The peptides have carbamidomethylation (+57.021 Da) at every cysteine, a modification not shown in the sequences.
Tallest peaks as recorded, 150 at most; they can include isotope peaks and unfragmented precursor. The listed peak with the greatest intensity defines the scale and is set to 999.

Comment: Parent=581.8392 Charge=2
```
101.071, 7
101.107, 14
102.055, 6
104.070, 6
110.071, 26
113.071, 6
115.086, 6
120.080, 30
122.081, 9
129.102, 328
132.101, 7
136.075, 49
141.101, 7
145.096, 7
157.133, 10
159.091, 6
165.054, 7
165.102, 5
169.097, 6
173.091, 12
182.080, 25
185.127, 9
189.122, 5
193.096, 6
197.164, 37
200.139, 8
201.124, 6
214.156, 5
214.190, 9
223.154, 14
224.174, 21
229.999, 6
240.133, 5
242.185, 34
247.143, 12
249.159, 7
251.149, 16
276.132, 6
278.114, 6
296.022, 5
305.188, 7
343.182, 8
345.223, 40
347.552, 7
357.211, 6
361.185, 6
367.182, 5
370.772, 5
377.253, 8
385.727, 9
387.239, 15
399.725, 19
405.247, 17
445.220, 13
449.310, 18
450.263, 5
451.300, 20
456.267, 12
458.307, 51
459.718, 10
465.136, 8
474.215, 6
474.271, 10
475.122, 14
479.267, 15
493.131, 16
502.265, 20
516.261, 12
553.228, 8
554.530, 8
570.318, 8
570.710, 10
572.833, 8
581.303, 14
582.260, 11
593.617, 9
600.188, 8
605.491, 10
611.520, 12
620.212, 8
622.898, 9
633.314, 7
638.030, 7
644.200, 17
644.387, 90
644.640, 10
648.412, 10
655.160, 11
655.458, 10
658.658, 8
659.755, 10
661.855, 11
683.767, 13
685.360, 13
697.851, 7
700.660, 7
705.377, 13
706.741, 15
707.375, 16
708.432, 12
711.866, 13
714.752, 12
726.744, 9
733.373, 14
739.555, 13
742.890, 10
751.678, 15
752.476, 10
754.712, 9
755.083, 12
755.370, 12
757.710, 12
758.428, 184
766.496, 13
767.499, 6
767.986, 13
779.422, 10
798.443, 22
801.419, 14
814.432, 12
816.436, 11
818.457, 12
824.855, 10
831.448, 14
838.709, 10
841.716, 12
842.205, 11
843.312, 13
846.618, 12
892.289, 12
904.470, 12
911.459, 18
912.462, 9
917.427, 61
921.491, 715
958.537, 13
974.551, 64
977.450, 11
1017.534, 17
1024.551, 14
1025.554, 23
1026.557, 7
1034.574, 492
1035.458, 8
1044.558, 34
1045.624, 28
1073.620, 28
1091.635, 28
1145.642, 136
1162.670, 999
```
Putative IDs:
* KLYNWLRVA (high, 99%)
Modified residues: none
Elemental formula: C56H87N15O12
Calculated mass: 1161.6659 Da
Precursor mass error: -1.7 ppm
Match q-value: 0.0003
From protein: Transcription elongation factor SPT6 (SUPT6H, Q7KZ85)
Fragment annotation: [(189.122, "y2"), (345.223, "y3"), (458.307, "y4"), (644.387, "y5"), (758.428, "y6"), (921.491, "y7"), (1034.574, "y8"), (242.185, "b2"), (405.247, "b3"), (818.457, "b6"), (974.551, "b7"), (1073.620, "b8"), (904.470, "y7-NH3"), (224.174, "b2-H2O"), (387.239, "b3-H2O"), (502.265, "b4-NH3"), (801.419, "b6-NH3"), (479.267, "b7-NH3^2"), (101.107, "a1"), (214.190, "a2"), (377.253, "a3"), (1045.624, "a8"), (572.833, "p-H2O^2"), (1162.670, "p"), (278.114, "int. YN"), (456.267, "int. WLR"), (136.075, "immonium Y"), (159.091, "immonium W")]

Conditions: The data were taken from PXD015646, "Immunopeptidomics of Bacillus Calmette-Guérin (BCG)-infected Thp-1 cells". Sample details: organism: Homo sapiens infected with Mycobacterium bovis BCG; strain: THP-1; material: macrophage-like cells (PMA-differentiated); treatment: infection with BCG-GFP; extract: HLA class I-bound peptides (W6/32 immunoprecipitation); fraction: pooled odd HPLC fractions. No protease digestion was performed before the peptides were measured. Acquisition instrument: Orbitrap Fusion Lumos.